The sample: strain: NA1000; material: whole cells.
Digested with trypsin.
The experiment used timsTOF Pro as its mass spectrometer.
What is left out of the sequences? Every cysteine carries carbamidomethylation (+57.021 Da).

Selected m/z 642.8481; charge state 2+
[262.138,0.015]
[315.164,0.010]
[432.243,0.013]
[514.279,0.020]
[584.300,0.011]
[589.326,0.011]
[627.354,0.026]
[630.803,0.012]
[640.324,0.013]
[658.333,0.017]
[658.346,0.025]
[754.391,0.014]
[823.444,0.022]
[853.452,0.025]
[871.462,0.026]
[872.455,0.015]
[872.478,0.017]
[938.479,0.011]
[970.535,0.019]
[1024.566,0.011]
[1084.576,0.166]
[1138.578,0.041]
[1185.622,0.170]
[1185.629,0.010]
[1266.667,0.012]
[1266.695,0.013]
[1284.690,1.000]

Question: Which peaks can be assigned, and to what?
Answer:
262.138 y2
432.243 y4
658.346 y6
871.462 y8
970.535 y9
514.279 y10 2+
1084.576 y11
1185.622 y12
315.164 b4
627.354 b7
853.452 b9
1138.578 b12
640.324 y6-H2O
584.300 y12-H2O 2+
1284.690 p

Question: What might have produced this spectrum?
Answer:
- VTGGVGRPEGLDK, 99%

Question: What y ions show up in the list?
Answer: y2, y4, y6, y8, y9, y10, y11 and y12.